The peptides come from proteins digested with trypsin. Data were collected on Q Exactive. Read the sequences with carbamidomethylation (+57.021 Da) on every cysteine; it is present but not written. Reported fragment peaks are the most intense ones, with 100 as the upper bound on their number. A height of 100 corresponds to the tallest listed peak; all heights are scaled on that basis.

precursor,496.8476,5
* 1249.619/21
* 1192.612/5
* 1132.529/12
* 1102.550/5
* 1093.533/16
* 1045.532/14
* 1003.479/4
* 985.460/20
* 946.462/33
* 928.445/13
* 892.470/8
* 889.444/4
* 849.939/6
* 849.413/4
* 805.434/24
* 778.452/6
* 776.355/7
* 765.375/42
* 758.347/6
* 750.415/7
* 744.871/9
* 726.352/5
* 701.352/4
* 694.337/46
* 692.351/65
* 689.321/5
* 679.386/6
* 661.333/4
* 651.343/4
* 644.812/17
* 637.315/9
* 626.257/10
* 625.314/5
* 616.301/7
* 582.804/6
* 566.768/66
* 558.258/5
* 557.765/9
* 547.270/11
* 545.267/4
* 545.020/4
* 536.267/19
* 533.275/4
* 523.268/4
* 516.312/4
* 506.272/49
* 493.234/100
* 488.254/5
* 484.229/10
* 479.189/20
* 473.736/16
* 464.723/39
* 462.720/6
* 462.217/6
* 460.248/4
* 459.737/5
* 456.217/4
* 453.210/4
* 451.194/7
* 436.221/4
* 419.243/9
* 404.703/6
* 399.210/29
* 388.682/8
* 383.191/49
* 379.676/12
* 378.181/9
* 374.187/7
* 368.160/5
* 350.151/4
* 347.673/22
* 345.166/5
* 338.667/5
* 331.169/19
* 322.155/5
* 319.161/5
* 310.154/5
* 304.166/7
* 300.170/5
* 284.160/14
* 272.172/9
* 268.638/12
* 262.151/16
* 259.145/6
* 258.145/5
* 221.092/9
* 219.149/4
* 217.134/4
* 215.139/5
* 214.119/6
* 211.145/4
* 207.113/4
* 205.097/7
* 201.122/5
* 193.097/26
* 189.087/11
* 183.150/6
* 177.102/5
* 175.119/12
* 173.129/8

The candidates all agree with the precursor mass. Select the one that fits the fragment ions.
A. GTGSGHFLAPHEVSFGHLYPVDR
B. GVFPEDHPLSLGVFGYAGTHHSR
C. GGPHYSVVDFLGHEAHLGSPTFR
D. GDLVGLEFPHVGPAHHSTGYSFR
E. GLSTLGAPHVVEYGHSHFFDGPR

Candidate B. Count the b and y ions that match: 2 for A, 28 for B, 4 for C, 3 for D and 3 for E.

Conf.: 99%
Marked peaks: 175.119 y1; 262.151 y2; 399.210 y3; 536.267 y4; 268.638 y4 2+; 637.315 y5; 319.161 y5 2+; 694.337 y6; 347.673 y6 2+; 765.375 y7; 383.191 y7 2+; 928.445 y8; 464.723 y8 2+; 310.154 y8 3+; 985.460 y9; 493.234 y9 2+; 1132.529 y10; 566.768 y10 2+; 378.181 y10 3+; 616.301 y11 2+; 644.812 y12 2+; 701.352 y13 2+; 744.871 y14 2+; 849.939 y16 2+; 726.352 y20 3+; 304.166 b3; 1249.619 b12; 625.314 b12 2+; 338.667 y6-H2O 2+; 374.187 y7-H2O 2+; 484.229 y9-H2O 2+; 557.765 y10-H2O 2+; 558.258 y10-NH3 2+; 692.351 y13-H2O 2+; 849.413 b16-H2O 2+; 173.129 internal LS-CO; 177.102 internal FG-CO; 183.150 internal PL-CO; 193.097 internal GY-CO; 201.122 internal LS; 205.097 internal FG; 211.145 internal PL; 221.092 internal GY; 258.145 internal SLG; 368.160 internal FGY; 479.189 internal PEDH; 689.321 internal PEDHPL
Apparently also in the isolation window: TSLWSFPR, charge 2, m/z 497.26; its peaks: 189.087 b2; 272.172 y2; 419.243 y3; 488.254 b4; 506.272 y4; 805.434 y6; 892.470 y7